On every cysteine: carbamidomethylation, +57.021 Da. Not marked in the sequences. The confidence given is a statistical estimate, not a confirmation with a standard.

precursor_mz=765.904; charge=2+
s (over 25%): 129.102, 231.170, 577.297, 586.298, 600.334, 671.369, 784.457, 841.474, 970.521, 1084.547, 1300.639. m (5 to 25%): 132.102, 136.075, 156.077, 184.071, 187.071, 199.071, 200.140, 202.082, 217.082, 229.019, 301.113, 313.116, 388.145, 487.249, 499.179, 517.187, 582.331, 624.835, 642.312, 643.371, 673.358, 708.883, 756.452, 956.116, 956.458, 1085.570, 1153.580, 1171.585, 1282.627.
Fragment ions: y1 (132.102); y2 (231.170); b2 (200.140); b5 (487.249); b6 (600.334); b7 (671.369); b8 (784.457); b9 (841.474); b10 (970.521); b11 (1084.547); b12 (1171.585); b12++ (586.298); b13 (1300.639); b6-H2O (582.331); b12-H2O (1153.580); b12-H2O++ (577.297); b13-H2O (1282.627); b13-NH3++ (642.312); a7 (643.371); int(NS-H2O) (184.071); int(GE) (187.071); int(SE-H2O) (199.071); int(NS) (202.082); int(SE) (217.082); int(GEN) (301.113); int(GENS) (388.145)
Hits:
  KASAELALGENSEVL (confidence 99%)
PTMs: none | Theoretical neutral mass: 1529.7937 Da | Bond coverage: 11 of 14 | Neutral mass: 1529.793 Da | Residues the ladder does not order: K1-A2, S3-E5

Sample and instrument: Source organism: Homo sapiens. Sample conditions: material: frontal cortex; clinical group: Alzheimer's disease. Digested with Lys-N. Fragmentation: HCD; instrument: Orbitrap Eclipse.